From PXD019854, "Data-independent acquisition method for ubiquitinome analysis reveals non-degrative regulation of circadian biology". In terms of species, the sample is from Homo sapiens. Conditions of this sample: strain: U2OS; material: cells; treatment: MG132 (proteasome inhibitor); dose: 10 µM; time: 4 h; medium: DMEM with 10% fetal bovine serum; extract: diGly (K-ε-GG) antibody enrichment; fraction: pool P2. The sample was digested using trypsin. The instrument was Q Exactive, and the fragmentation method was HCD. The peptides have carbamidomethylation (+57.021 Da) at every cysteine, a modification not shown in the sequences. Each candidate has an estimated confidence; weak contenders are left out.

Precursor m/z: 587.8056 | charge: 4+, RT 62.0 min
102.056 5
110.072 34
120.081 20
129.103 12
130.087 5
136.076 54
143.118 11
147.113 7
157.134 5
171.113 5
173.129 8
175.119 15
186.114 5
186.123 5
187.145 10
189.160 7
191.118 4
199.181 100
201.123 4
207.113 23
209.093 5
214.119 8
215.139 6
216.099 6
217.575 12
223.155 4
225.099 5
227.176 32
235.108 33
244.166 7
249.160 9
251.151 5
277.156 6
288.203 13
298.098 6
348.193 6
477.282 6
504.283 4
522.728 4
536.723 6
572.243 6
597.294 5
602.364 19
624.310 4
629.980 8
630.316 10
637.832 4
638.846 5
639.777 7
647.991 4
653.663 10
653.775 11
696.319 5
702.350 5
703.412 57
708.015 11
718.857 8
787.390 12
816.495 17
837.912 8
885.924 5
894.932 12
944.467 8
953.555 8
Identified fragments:
175.119: y1
288.203: y2
602.364: y6
703.412: y7
816.495: y8
953.555: y9
477.282: y9++
638.846: y12++
718.857: y13++
787.390: y14++
837.912: y15++
894.932: y16++
944.467: y17++
629.980: y17+++
653.663: y18+++
708.015: y19+++
227.176: b2
885.924: y16-H2O++
199.181: a2
143.118: internal AV-CO
171.113: internal AV
186.123: internal VN-CO
187.145: internal IT-CO
207.113: internal YA-CO
214.119: internal VN
215.139: internal IT
216.099: internal NT
223.155: internal HI-CO
235.108: internal YA
249.160: internal LY-CO
251.151: internal HI
277.156: internal LY
298.098: internal HC
348.193: internal LYA
110.072: immonium H
136.076: immonium Y
630.316: y17+++ M+1
Rank 1: LLYAVNTHCHADHITGSGLLR
Probability correct: 99%
Elemental formula: C102H162N32O30S
Theoretical neutral mass: 2347.1855 Da
Precursor mass error: +3.3 ppm
Intensity explained: 77%
Protein: Persulfide dioxygenase ETHE1, mitochondrial (ETHE1, O95571)
Position in protein: 72-92
Observed mass: 2347.193 Da